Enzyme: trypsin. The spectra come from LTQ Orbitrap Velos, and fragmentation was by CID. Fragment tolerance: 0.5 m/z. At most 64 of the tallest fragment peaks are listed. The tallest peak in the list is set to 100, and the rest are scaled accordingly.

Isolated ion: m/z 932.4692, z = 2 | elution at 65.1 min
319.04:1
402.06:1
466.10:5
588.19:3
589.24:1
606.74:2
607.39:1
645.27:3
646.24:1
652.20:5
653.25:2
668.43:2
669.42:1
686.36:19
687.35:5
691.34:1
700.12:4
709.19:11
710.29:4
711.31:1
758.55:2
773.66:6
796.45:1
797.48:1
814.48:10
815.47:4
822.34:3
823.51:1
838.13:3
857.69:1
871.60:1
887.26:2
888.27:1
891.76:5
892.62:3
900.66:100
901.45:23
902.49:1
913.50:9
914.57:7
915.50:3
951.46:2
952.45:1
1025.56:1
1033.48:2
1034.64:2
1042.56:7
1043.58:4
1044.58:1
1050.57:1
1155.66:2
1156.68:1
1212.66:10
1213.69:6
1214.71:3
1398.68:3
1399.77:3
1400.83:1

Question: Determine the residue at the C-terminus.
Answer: K, lysine.

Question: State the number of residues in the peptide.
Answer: Number of residues: 15.

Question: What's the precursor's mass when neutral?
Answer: 1862.924 Da, where the mass equals 2 times (m/z − 1.00728).

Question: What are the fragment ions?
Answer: y(6) 686.36; y(7) 814.48; y(8) 913.50; y(9) 1042.56; y(11) 1212.66; y(11)^2 606.74; y(12) 1398.68; y(14)^2 838.13; b(3) 466.10; b(4) 652.20; b(5) 709.19; b(6) 822.34; b(7) 951.46; y(6)-H2O 668.43; b(4) 13C 653.25; y(6) 13C 687.35; b(5) 13C 710.29; y(7) 13C 815.47; b(6) 13C 823.51; b(7) 13C 952.45; y(9) 13C 1043.58; y(11) 13C 1213.69; y(12) 13C 1399.77

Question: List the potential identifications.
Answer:
#1 [Acetyl]-M[Oxidation]EFWGLEVKPNQSIK: very high

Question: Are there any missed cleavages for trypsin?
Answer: No missed cleavages.

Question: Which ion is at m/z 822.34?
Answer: What appears at m/z 822.34 is b(6), namely the first 6 residues (MEFWGL), charge 1+.

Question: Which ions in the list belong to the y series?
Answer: y6, y7, y8, y9, y11, y12 and y14.